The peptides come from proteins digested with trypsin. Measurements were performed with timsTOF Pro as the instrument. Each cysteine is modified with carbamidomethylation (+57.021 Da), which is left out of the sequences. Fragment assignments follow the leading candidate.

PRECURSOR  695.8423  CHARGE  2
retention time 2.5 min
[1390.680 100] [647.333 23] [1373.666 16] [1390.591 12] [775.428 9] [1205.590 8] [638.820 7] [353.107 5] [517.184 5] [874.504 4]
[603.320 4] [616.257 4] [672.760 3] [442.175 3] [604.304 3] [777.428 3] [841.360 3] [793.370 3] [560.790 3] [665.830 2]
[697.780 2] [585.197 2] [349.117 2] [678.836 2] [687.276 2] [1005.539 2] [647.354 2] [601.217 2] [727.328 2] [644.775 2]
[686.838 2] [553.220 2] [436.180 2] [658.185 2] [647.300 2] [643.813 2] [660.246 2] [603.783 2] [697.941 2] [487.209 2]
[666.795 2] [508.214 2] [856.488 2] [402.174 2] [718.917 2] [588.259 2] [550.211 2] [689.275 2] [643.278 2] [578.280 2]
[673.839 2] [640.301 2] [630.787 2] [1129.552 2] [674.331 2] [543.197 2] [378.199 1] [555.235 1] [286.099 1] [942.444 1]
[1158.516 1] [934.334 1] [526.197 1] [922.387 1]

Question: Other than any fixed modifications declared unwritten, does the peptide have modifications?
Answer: No reportable modification.

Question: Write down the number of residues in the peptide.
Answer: The peptide has 14 residues.

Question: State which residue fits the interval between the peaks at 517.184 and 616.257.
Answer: Peak-to-peak difference 99.073; matches valine (V), residue mass 99.068.

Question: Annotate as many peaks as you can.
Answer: y4 378.199, y7 +PTA 647.333, y8 +K 775.428, y9 +V 874.504, y12 +SDE 1205.590, y13 2+ +A 638.820, b5 517.184, b6 +V 616.257, b9 +KPT 942.444, y9-H2O 856.488, b7-NH3 727.328, a6 588.259, precursor-H2O 2+ 686.838, precursor 1390.680

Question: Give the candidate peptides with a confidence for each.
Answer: NASDEVKPTASGSK
Confidence: 99%

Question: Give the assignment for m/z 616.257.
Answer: m/z 616.257 is labelled b6, which refers to the first 6 residues (NASDEV), charge 1+.